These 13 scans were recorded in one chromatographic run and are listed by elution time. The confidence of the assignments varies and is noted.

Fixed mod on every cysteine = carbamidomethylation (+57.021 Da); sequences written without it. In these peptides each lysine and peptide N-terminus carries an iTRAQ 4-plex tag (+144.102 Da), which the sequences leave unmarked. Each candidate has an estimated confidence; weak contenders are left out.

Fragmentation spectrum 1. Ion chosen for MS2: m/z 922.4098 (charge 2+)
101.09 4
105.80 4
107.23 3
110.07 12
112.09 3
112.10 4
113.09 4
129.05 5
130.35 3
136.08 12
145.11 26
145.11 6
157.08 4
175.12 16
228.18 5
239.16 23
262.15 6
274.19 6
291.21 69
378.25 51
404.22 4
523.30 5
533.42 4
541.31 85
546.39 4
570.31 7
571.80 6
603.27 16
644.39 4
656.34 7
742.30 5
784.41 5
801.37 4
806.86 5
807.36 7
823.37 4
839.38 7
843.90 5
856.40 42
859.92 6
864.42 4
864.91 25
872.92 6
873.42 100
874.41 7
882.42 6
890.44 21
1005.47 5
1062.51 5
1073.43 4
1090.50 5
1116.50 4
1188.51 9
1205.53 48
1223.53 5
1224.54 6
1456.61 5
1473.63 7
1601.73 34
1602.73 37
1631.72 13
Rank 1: S[+79.9663]QNREDSFDYSK, 0.98
Mods: phosphorylation on S1
Peak labels: 291.21: y1; 378.25: y2; 541.31: y3; 656.34: y4; 890.44: y6; 1005.47: y7; 274.19: y1-NH3; 523.30: y3-H2O; 1116.50: y8-H2O; 856.40: b6-H3PO4; 1090.50: b8-H3PO4; 1205.53: b9-H3PO4; 603.27: b9-H3PO4^2; 873.42: p-H3PO4^2; 112.09: immonium R-NH3; 136.08: immonium Y; 145.11: tag ion

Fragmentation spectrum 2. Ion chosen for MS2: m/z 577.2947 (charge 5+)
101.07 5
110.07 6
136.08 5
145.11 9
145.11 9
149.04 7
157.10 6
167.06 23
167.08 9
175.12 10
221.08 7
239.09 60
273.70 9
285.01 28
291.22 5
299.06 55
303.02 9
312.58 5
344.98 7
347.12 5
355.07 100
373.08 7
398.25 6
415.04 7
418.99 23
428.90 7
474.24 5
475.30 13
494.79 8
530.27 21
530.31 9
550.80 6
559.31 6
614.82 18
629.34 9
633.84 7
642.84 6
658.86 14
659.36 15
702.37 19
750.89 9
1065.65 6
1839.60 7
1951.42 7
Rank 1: LGTGGGGS[+79.9663]PDKSPSAQELKEQGNR, 0.50; alternatively LGTGGGGSPDKS[+79.9663]PSAQELKEQGNR, 0.35
Same sequence; the site is what is uncertain.
Peak labels under the best match: 175.12: y1; 474.24: y4; 494.79: y7^2; 559.31: y8^2; 658.86: y10^2; 702.37: y11^2; 750.89: y12^2; 530.31: b5; 550.80: y8-NH3^2; 614.82: y9-NH3^2; 398.25: b3-H2O; 642.84: b12-H3PO4^2; 101.07: immonium Q; 145.11: tag ion; 659.36: y10^2 M+1

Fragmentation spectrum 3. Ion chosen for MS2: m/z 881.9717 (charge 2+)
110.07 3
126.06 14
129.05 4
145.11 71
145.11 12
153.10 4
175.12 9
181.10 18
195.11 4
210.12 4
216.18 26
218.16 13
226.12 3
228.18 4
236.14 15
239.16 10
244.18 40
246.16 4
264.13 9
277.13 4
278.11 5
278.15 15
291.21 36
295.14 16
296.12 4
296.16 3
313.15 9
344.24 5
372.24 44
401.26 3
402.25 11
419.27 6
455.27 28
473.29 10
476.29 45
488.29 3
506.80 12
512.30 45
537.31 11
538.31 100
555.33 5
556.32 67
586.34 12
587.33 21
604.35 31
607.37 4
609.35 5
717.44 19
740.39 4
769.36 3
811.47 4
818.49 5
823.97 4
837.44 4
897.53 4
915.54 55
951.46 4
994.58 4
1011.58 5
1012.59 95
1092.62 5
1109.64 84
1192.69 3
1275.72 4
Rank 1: VQTT[+79.9663]PPPTIQGQK, 0.98
Mods: phosphorylation on T4
Peak labels: 291.21: y1; 419.27: y2; 476.29: y3; 604.35: y4; 717.44: y5; 818.49: y6; 915.54: y7; 1012.59: y8; 506.80: y8^2; 1109.64: y9; 555.33: y9^2; 244.18: b1; 372.24: b2; 473.29: b3; 401.26: y2-H2O; 402.25: y2-NH3; 586.34: y4-H2O; 587.33: y4-NH3; 897.53: y7-H2O; 994.58: y8-H2O; 1092.62: y9-NH3; 1192.69: y10-H3PO4; 455.27: b3-H2O; 556.32: b4-H3PO4; 216.18: a1; 344.24: a2; 195.11: PP internal; 278.15: PPT-H2O internal; 296.16: PPT internal; 537.31: PPTIQ internal; 145.11: tag ion

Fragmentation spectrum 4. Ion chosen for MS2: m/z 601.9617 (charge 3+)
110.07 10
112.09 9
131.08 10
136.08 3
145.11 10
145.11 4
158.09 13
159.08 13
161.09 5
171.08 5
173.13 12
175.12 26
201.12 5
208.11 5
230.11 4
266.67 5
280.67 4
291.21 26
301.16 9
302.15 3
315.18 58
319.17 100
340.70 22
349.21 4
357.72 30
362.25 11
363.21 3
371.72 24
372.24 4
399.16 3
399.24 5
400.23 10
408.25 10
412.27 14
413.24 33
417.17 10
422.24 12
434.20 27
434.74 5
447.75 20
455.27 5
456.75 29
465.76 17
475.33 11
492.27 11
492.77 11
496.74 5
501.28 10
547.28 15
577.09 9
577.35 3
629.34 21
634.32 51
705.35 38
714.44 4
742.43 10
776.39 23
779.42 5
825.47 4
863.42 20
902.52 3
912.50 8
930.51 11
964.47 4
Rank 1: SRTAS[+79.9663]LTSAASIDGSR, 0.95
Mods: phosphorylation on S5
Peak labels: 175.12: y1; 319.17: y3; 434.20: y4; 547.28: y5; 634.32: y6; 705.35: y7; 776.39: y8; 863.42: y9; 964.47: y10; 280.67: b4^2; 158.09: y1-NH3; 301.16: y3-H2O; 302.15: y3-NH3; 417.17: y4-NH3; 629.34: b5-H3PO4; 315.18: b5-H3PO4^2; 742.43: b6-H3PO4; 371.72: b6-H3PO4^2; 422.24: b7-H3PO4^2; 930.51: b8-H3PO4; 465.76: b8-H3PO4^2; 501.28: b9-H3PO4^2; 131.08: SA-CO internal; 159.08: SA internal; 173.13: SI-CO internal; 201.12: SI internal; 230.11: SAA internal; 112.09: immonium R-NH3; 145.11: tag ion

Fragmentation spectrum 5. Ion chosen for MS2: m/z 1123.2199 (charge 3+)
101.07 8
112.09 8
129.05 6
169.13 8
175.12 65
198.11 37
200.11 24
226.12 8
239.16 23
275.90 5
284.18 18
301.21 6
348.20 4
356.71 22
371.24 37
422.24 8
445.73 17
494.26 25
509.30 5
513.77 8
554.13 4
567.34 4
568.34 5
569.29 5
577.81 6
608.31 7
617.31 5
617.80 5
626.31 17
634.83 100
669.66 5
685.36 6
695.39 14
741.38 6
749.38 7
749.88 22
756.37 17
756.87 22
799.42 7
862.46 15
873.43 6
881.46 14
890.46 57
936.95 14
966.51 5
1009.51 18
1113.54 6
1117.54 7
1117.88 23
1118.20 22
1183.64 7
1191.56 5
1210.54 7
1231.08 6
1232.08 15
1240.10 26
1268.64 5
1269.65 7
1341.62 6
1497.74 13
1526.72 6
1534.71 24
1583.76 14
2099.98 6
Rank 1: RPQYSNPPVQGEVMEGADNQGAGEQGRPVR, 0.90
Mods: only the fixed ones
Peak labels: 175.12: y1; 371.24: y3; 356.71: y6^2; 513.77: y10^2; 577.81: y11^2; 1268.64: y12; 634.83: y12^2; 756.37: y15^2; 301.21: b1; 890.46: b6; 445.73: b6^2; 494.26: b7^2; 1183.64: b9; 1497.74: b12; 749.38: b12^2; 2099.98: b18; 567.34: y5-NH3; 695.39: y6-NH3; 348.20: y6-NH3^2; 881.46: y8-NH3; 1009.51: y10-NH3; 569.29: y11-NH3^2; 626.31: y12-NH3^2; 1231.08: y24-NH3^2; 509.30: b3-NH3; 873.43: b6-NH3; 1191.56: b21-NH3^2; 862.46: a6; 1117.54: p-NH3^3; 226.12: PQ internal; 422.24: PPVQ internal; 608.31: PPVQGE internal; 101.07: immonium Q; 112.09: immonium R-NH3; 756.87: y15^2 M+1; 1117.88: p-NH3^3 M+1; 1269.65: y12 M+1

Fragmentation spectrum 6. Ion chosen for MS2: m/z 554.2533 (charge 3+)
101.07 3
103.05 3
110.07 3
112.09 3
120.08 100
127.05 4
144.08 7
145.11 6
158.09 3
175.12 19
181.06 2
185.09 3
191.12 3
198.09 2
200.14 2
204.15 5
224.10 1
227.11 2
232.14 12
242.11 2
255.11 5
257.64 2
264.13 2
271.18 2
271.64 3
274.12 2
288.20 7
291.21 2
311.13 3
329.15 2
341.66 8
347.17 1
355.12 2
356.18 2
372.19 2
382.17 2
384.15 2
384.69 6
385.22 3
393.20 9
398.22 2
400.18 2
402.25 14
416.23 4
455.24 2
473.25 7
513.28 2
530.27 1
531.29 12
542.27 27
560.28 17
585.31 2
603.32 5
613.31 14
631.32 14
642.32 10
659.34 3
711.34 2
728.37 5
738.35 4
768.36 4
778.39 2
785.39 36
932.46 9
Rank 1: SPSGSAFGS[+79.9663]QENLR, 0.99
Mods: phosphorylation on S9
Peak labels: 175.12: y1; 288.20: y2; 402.25: y3; 531.29: y4; 659.34: y5; 232.14: b1; 416.23: b3; 473.25: b4; 560.28: b5; 631.32: b6; 778.39: b7; 158.09: y1-NH3; 271.18: y2-NH3; 385.22: y3-NH3; 513.28: y4-H2O; 642.32: y5-NH3; 728.37: y6-H3PO4; 785.39: y7-H3PO4; 393.20: y7-H3PO4^2; 932.46: y8-H3PO4; 398.22: b3-H2O; 455.24: b4-H2O; 542.27: b5-H2O; 613.31: b6-H2O; 204.15: a1; 603.32: a6; 185.09: PS internal; 224.10: PSG-H2O internal; 242.11: PSG internal; 329.15: PSGS internal; 400.18: PSGSA internal; 101.07: immonium Q; 112.09: immonium R-NH3; 120.08: immonium F; 145.11: tag ion

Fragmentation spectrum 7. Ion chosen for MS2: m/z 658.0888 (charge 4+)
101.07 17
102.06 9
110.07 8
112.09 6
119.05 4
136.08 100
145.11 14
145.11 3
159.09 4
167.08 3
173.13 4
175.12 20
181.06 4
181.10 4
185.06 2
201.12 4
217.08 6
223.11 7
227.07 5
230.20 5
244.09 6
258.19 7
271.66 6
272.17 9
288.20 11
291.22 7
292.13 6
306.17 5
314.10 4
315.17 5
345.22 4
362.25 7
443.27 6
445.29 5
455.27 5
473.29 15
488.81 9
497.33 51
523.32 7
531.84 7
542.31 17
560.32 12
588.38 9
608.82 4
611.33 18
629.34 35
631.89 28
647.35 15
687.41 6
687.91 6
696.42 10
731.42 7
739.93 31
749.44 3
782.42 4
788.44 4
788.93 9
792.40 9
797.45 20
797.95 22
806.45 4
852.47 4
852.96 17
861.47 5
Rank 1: LSQSSYQDSESLS[+79.9663]PPRKVPR, 0.99
Mods: phosphorylation on S13
Peak labels: 175.12: y1; 272.17: y2; 497.33: y7^2; 258.19: b1; 345.22: b2; 473.29: b3; 560.32: b4; 647.35: b5; 488.81: y7-NH3^2; 531.84: y8-H3PO4^2; 588.38: y9-H3PO4^2; 631.89: y10-H3PO4^2; 696.42: y11-H3PO4^2; 739.93: y12-H3PO4^2; 797.45: y13-H3PO4^2; 861.47: y14-H3PO4^2; 455.27: b3-H2O; 542.31: b4-H2O; 629.34: b5-H2O; 792.40: b6-H2O; 230.20: a1; 445.29: a3; 173.13: SL-CO internal; 201.12: SL internal; 217.08: SE internal; 244.09: QD internal; 292.13: YQ internal; 101.07: immonium Q; 102.06: immonium E; 112.09: immonium R-NH3; 136.08: immonium Y; 145.11: tag ion; 797.95: y13-H3PO4^2 M+1

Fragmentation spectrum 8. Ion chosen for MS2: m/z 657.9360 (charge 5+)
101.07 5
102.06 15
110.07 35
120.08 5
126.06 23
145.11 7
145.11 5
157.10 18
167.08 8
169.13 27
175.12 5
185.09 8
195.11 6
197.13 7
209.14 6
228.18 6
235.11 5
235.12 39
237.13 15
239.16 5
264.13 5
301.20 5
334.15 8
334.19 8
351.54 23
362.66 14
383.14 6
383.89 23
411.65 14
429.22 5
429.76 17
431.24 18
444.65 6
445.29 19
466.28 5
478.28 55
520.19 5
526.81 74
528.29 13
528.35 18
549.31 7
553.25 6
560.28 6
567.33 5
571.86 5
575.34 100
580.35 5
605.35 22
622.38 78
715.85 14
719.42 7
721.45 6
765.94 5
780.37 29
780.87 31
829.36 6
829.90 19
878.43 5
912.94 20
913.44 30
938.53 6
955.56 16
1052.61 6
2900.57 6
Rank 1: S[+79.9663]HSDNGTDAFKEVPSPVPPPHVPPRPR, 0.65; alternatively SHS[+79.9663]DNGTDAFKEVPSPVPPPHVPPRPR, 0.35
Same sequence; the site is what is uncertain.
Peak labels under the best match: 175.12: y1; 622.38: y5; 721.45: y6; 429.76: y7^2; 955.56: y8; 478.28: y8^2; 1052.61: y9; 526.81: y9^2; 351.54: y9^3; 575.34: y10^2; 383.89: y10^3; 383.14: b5^2; 411.65: b6^2; 829.36: b12^2; 553.25: b12^3; 605.35: y5-NH3; 938.53: y8-NH3; 334.15: b5-H3PO4^2; 362.66: b6-H3PO4^2; 715.85: b11-H3PO4^2; 780.37: b12-H3PO4^2; 829.90: b13-H3PO4^2; 878.43: b14-H3PO4^2; 157.10: PS-CO internal; 167.08: PS-H2O internal; 169.13: VP-CO internal; 185.09: PS internal; 195.11: PP internal; 197.13: VP internal; 209.14: HV-CO internal; 235.12: PH internal; 237.13: HV internal; 334.19: PHV internal; 429.22: PPPH internal; 431.24: PPHV internal; 528.29: PPPHV internal; 549.31: FKE internal; 102.06: immonium E; 110.07: immonium H; 120.08: immonium F; 145.11: tag ion; 780.87: b12-H3PO4^2 M+1

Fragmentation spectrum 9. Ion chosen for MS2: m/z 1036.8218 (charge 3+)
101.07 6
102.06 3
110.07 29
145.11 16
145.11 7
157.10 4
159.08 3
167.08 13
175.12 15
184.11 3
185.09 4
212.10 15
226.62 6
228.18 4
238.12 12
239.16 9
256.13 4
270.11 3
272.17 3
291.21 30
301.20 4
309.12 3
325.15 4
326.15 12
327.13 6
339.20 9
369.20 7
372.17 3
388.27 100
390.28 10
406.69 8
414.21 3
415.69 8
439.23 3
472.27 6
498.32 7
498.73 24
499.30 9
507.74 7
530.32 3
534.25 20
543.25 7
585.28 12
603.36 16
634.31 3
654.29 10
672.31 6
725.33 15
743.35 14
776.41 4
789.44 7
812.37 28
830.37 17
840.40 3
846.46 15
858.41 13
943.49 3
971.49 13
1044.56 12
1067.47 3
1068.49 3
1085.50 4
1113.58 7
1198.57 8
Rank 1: SHSESASPSALSSSPNNLS[+79.9663]PTGWSQPK, 0.85; alternatively SHSESASPSALS[+79.9663]SSPNNLSPTGWSQPK, 0.05
Same sequence; the site is what is uncertain.
Mods: phosphorylation on S19
Peak labels under the best match: 291.21: y1; 388.27: y2; 603.36: y4; 789.44: y5; 846.46: y6; 1044.56: y8; 369.20: b2; 585.28: b4; 672.31: b5; 743.35: b6; 372.17: b6^2; 830.37: b7; 415.69: b7^2; 507.74: b9^2; 1085.50: b10; 543.25: b10^2; 498.32: y3-H2O; 499.30: y3-NH3; 1113.58: y9-H3PO4; 776.41: y13-H3PO4^2; 654.29: b5-H2O; 725.33: b6-H2O; 812.37: b7-H2O; 406.69: b7-H2O^2; 498.73: b9-H2O^2; 534.25: b10-H2O^2; 634.31: b12-H2O^2; 157.10: SP-CO internal; 159.08: SA internal; 167.08: SP-H2O internal; 184.11: PN-CO internal; 185.09: SP internal; 212.10: PN internal; 238.12: ASP-H2O internal; 256.13: ASP internal; 326.15: PNN internal; 439.23: PNNL internal; 101.07: immonium Q; 102.06: immonium E; 110.07: immonium H; 145.11: tag ion

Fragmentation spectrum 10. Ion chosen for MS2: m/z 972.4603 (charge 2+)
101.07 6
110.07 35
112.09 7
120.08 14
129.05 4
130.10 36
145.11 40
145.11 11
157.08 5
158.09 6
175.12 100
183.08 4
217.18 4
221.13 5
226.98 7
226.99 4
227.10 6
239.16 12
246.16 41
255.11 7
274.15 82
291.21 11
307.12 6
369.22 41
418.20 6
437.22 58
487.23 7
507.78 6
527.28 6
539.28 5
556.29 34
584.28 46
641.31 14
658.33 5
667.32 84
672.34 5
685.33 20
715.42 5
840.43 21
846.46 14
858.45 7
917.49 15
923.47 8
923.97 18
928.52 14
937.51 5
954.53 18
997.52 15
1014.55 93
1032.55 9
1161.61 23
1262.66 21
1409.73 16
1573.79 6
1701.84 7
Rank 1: EYFTFPASKS[+79.9663]QDR, 0.90; alternatively EYFTFPAS[+79.9663]KSQDR, 0.10
Same sequence; the site is what is uncertain.
Mods: phosphorylation on S10
Peak labels under the best match: 175.12: y1; 418.20: y3; 274.15: b1; 437.22: b2; 584.28: b3; 685.33: b4; 158.09: y1-NH3; 487.23: y4-H3PO4; 846.46: y6-H3PO4; 917.49: y7-H3PO4; 1014.55: y8-H3PO4; 507.78: y8-H3PO4^2; 1161.61: y9-H3PO4; 1262.66: y10-H3PO4; 1409.73: y11-H3PO4; 667.32: b4-H2O; 246.16: a1; 556.29: a3; 923.47: p-H3PO4^2; 101.07: immonium Q; 112.09: immonium R-NH3; 120.08: immonium F; 145.11: tag ion; 923.97: p-H3PO4^2 M+1

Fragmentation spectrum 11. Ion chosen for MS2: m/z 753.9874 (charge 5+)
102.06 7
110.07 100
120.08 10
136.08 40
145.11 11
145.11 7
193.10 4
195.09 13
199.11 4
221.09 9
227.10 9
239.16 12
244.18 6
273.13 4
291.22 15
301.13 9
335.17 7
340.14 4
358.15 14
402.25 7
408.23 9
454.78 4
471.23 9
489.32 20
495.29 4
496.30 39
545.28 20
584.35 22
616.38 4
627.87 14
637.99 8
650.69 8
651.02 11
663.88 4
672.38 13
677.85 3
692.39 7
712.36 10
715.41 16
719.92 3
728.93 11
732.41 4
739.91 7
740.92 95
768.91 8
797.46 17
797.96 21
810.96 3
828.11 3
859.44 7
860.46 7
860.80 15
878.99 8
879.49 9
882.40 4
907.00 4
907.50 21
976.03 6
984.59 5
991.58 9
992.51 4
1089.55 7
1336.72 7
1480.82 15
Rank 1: VASLS[+79.9663]PART[+79.9663]PPASLYHGYLPENGVLRPEPTK, 0.98
Mods: phosphorylation on S5 and phosphorylation on T9
Peak labels: 291.22: y1; 489.32: y3; 715.41: y5; 984.59: y7; 627.87: y10^2; 692.39: y11^2; 1480.82: y12; 740.92: y12^2; 797.46: y13^2; 878.99: y14^2; 907.50: y15^2; 976.03: y16^2; 651.02: y16^3; 828.11: y21^3; 860.46: y22^3; 244.18: b1; 402.25: b3; 732.41: y12-NH3^2; 584.35: b5-H3PO4; 454.78: b8-H3PO4^2; 1089.55: b9-H3PO4; 545.28: b9-H3PO4^2; 677.85: b12-H3PO4^2; 859.44: b15-H3PO4^2; 193.10: GY-CO internal; 195.09: HG internal; 199.11: PT internal; 221.09: GY internal; 227.10: PE internal; 273.13: YH-CO internal; 301.13: YH internal; 358.15: YHG internal; 471.23: LYHG internal; 102.06: immonium E; 110.07: immonium H; 136.08: immonium Y; 145.11: tag ion; 797.96: y13^2 M+1; 860.80: y22^3 M+1; 879.49: y14^2 M+1

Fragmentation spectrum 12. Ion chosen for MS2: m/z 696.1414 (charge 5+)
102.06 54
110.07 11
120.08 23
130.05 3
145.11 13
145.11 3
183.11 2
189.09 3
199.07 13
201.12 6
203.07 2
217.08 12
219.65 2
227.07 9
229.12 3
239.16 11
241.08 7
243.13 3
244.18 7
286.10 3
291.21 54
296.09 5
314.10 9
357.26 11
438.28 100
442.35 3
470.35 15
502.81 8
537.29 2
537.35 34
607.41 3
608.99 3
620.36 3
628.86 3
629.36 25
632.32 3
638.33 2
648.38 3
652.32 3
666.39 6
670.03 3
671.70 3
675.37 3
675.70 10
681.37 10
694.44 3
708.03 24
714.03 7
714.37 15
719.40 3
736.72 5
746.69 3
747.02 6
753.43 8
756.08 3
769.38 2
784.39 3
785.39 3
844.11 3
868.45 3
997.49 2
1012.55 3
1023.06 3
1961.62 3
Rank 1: VLLHSPGRPSS[+79.9663]PRFS[+79.9663]SLDLEEDSEVFK, 0.45; alternatively VLLHSPGRPSS[+79.9663]PRFSS[+79.9663]LDLEEDSEVFK, 0.40
Same sequence; the site is what is uncertain.
Peak labels under the best match: 291.21: y1; 438.28: y2; 219.65: y2^2; 537.35: y3; 666.39: y4; 753.43: y5; 868.45: y6; 997.49: y7; 244.18: b1; 357.26: b2; 470.35: b3; 607.41: b4; 694.44: b5; 502.81: b8^2; 746.69: b18^3; 784.39: b19^3; 648.38: y4-H2O; 769.38: y12-NH3^2; 629.36: b11-H3PO4^2; 442.35: a3; 183.11: SL-H2O internal; 189.09: SE-CO internal; 199.07: SE-H2O internal; 201.12: SL internal; 203.07: DS internal; 217.08: SE internal; 229.12: LD internal; 243.13: LE internal; 102.06: immonium E; 110.07: immonium H; 120.08: immonium F; 145.11: tag ion; 747.02: b18^3 M+1

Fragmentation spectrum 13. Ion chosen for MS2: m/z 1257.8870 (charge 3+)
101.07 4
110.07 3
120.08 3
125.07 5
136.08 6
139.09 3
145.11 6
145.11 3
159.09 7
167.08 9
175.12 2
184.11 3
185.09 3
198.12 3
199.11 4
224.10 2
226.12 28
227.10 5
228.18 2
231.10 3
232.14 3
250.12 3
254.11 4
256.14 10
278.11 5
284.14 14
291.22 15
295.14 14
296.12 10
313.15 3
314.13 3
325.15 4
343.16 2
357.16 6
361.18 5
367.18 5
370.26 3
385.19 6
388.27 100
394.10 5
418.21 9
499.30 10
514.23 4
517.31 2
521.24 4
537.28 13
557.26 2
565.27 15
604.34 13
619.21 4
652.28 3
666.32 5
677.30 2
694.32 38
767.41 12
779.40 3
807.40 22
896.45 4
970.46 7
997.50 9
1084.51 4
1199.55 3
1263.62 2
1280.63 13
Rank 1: SEGFELYNNSAQNGSPES[+79.9663]PQMPWTEYSEPK, 0.45; alternatively SEGFELYNNSAQNGS[+79.9663]PESPQMPWTEYSEPK, 0.40; alternatively SEGFELYNNS[+79.9663]AQNGSPESPQMPWTEYSEPK, 0.10
Same sequence; the site is what is uncertain.
Peak labels under the best match: 291.22: y1; 388.27: y2; 517.31: y3; 604.34: y4; 767.41: y5; 896.45: y6; 997.50: y7; 1280.63: y9; 232.14: b1; 361.18: b2; 418.21: b3; 565.27: b4; 694.32: b5; 807.40: b6; 970.46: b7; 1084.51: b8; 370.26: y2-H2O; 499.30: y3-H2O; 537.28: a4; 666.32: a5; 779.40: a6; 167.08: SP-H2O internal; 185.09: SP internal; 198.12: PQ-CO internal; 199.11: PE-CO internal; 226.12: PQ internal; 227.10: PE internal; 231.10: TE internal; 250.12: YN-CO internal; 256.14: PW-CO internal; 278.11: YN internal; 284.14: PW internal; 296.12: SPE-H2O internal; 314.13: SPE internal; 357.16: PQM internal; 367.18: PWT-H2O internal; 385.19: PWT internal; 394.10: PES[+79.9663] internal; 514.23: PWTE internal; 619.21: PES[+79.9663]PQ internal; 677.30: PWTEY internal; 101.07: immonium Q; 120.08: immonium F; 136.08: immonium Y; 159.09: immonium W; 145.11: tag ion

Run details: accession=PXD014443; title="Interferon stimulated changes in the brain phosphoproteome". The sample analysed here came from Mus musculus. Sample details: material: primary astrocytes; extract: singly phosphorylated peptides; fraction: 2. Proteins were digested with trypsin. Spectrometer: Q Exactive.